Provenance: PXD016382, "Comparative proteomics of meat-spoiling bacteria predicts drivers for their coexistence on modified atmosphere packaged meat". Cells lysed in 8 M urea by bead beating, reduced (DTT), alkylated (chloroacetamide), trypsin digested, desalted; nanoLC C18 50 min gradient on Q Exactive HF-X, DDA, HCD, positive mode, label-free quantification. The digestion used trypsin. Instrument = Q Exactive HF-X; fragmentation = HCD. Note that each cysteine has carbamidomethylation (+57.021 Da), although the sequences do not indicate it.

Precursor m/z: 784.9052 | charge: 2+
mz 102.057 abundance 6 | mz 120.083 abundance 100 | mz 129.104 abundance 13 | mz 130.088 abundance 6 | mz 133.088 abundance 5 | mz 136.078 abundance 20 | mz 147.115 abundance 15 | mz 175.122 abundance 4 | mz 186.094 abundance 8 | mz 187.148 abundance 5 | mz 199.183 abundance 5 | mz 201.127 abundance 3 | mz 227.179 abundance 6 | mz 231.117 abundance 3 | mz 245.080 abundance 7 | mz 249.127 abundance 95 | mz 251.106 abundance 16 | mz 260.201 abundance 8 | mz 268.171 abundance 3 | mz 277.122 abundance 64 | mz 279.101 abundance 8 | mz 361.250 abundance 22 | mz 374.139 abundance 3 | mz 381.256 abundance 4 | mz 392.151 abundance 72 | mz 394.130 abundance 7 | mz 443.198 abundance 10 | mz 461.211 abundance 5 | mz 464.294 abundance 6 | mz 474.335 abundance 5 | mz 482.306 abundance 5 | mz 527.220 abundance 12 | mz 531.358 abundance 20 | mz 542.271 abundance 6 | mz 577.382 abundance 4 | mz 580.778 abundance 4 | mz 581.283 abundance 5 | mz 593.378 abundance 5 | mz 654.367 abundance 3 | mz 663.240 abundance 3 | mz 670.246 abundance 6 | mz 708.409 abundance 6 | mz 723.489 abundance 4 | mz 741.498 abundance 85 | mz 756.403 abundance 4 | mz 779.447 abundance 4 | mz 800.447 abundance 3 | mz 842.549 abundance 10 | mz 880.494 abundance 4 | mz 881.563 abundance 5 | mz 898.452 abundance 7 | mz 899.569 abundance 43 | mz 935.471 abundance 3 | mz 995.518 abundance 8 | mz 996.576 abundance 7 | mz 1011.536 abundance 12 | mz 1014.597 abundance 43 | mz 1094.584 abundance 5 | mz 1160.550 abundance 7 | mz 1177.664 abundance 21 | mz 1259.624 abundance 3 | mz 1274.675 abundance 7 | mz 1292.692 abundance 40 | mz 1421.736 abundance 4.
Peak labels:
mz,ion
147.115,y1 +K
260.201,y2 +I
361.250,y3 +T
474.335,y4 +L
531.358,y5 +G
741.498,y7 +PL
842.549,y8 +T
899.569,y9 +G
1014.597,y10 +D
1177.664,y11 +Y
1292.692,y12 +D
1421.736,y13 +E
277.122,b2 +FE
392.151,b3 +D
670.246,b5 +YD
129.104,y1-H2O
130.088,y1-NH3
723.489,y7-H2O
881.563,y9-H2O
1274.675,y12-H2O
374.139,b3-H2O
249.127,a2
245.080,ED internal
251.106,DY-CO internal
268.171,PLG internal
279.101,DY internal
381.256,PLGL internal
394.130,DYD internal
482.306,PLGLT internal
102.057,imm. E
120.083,imm. F
136.078,imm. Y
Best match: FEDYDGTPLGLTIK - firm
PTMs: none
Calculated mass: 1567.7770 Da
Precursor neutral mass: 1567.796 Da
Order taken from the database: P8-L9